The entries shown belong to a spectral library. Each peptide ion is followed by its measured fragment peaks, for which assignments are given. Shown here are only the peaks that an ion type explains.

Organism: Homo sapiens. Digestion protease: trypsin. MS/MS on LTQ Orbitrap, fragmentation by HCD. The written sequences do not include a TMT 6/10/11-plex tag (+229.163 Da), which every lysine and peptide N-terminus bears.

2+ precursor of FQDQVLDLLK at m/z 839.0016
120.081;17 imm(F)
230.170;100 whole tag
342.203;8 int LDL
349.243;10 a1
376.275;49 y1
377.239;12 b1
489.359;13 y2
505.295;12 b2
602.444;22 y3
620.324;36 b3
717.472;8 y4
748.382;23 b4
830.556;12 y5
847.449;16 b5
960.538;12 b6
1057.686;10 y7
1075.562;25 b7
Chance of being right: 0.99

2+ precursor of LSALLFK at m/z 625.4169
120.081;8 imm(F)
230.170;100 whole tag
272.160;6 int SAL
315.259;30 a1
343.254;29 b1
376.276;43 y1
402.289;6 a2
412.275;5 b2-H2O
430.286;22 b2
473.329;12 a3
483.312;7 b3-H2O
501.323;47 b3
523.344;45 y2
586.412;13 a4
614.407;59 b4
636.428;37 y3
699.491;5 a5
727.492;53 b5
749.512;23 y4
820.550;20 y5
846.565;6 a6
874.560;18 b6
889.573;4 y6-H2O
907.581;55 y6
Chance of being right: 0.98